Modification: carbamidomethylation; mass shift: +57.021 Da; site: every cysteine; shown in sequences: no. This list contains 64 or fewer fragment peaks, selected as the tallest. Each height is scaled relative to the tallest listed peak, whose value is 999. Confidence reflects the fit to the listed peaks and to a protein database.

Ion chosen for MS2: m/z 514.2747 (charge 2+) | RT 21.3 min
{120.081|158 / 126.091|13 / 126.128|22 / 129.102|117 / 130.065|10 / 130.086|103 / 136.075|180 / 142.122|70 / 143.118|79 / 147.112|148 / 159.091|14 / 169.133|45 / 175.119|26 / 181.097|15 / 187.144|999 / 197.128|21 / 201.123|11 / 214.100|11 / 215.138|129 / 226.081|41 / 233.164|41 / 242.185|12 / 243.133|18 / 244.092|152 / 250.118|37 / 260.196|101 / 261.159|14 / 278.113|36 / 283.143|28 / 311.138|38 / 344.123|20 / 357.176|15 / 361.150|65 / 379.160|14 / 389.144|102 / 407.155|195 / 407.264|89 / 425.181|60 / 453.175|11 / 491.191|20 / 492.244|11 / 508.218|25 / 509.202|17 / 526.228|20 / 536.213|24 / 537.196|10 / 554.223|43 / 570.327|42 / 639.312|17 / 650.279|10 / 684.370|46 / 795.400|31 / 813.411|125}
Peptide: TLENYFIK - confident
Chemical formula: C49H74N10O14
Error: -3.6 ppm
Bond coverage: 6 of 7
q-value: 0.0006
Observed mass: 1026.535 Da
Order not shown by the fragments: T1-L2
Identified fragments: 120.081 F immonium, 129.102 y1-H2O, 130.086 y1-NH3, 136.075 Y immonium, 147.112 y1, 187.144 a2, 197.128 b2-H2O, 215.138 b2, 226.081 int(EN-H2O), 233.164 int(FI-CO), 242.185 y2-H2O, 243.133 int(LE), 244.092 int(EN), 250.118 int(NY-CO), 260.196 y2, 261.159 int(FI), 278.113 int(NY), 283.143 int(YF-CO), 311.138 int(YF), 357.176 int(LEN), 389.144 int(ENY-H2O), 407.155 int(ENY), 407.264 y3, 425.181 int(NYF), 554.223 int(ENYF), 570.327 y4, 684.370 y5, 795.400 y6-H2O, 813.411 y6

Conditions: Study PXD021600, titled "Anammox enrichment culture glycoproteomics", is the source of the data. The study's record names Candidatus Kuenenia stuttgartensis and Candidatus Brocadia sapporoensis. The sample: material: enrichment culture biomass. Digestion protease: trypsin. The instrument in this experiment was Q Exactive; ions were fragmented by HCD.